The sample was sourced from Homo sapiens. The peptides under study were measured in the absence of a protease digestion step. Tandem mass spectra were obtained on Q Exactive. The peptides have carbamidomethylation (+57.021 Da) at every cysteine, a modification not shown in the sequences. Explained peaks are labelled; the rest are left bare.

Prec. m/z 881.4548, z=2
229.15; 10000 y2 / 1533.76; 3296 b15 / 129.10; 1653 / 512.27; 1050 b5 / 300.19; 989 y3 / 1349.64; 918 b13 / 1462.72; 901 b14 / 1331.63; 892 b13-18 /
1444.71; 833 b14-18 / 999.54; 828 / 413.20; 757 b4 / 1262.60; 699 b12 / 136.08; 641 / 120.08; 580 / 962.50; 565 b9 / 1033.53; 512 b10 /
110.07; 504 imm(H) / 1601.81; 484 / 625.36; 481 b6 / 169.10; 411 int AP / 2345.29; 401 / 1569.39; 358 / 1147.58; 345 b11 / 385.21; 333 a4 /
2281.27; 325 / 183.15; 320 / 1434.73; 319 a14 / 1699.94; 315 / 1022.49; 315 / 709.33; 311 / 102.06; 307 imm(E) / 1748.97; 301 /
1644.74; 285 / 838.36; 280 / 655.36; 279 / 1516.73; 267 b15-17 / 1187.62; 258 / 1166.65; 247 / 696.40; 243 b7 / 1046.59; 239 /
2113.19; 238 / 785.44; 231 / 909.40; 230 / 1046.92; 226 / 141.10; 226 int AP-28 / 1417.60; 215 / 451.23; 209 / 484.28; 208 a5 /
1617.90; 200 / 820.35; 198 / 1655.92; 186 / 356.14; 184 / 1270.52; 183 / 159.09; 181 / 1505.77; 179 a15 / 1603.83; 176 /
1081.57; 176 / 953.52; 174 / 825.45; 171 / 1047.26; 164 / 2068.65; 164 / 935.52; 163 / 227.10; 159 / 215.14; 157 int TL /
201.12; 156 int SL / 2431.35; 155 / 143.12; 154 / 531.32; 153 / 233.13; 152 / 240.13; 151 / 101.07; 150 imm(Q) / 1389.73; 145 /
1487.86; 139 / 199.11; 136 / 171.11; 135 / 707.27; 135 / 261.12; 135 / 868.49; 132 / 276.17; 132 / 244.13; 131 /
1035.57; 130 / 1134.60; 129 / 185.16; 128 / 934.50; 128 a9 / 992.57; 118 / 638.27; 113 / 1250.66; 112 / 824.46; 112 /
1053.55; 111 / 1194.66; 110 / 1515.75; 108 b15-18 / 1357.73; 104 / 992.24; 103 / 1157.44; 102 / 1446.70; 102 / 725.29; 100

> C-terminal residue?
Leucine or isoleucine, L/I.

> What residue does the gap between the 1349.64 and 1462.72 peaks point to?
The gap comes to 113.08. The residue that fits is leucine or isoleucine (L/I), residue mass 113.08.

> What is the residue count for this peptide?
The peptide has 17 residues.

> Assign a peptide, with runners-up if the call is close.
* (pyro)-QSTLVIAEHANDSLAPI	0.99

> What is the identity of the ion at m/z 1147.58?
The ion observed at m/z 1147.58 is b11. It represents the first 11 residues (QSTLVIAEHAN), charge 1+.

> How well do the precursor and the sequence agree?
Error in ppm: +0.3 (calculated m/z 881.4545).

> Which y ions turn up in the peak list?
y2 and y3.

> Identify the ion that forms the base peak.
The ion y2 gives the peak at m/z 229.15; it corresponds to the last 2 residues (PI), charge 1+.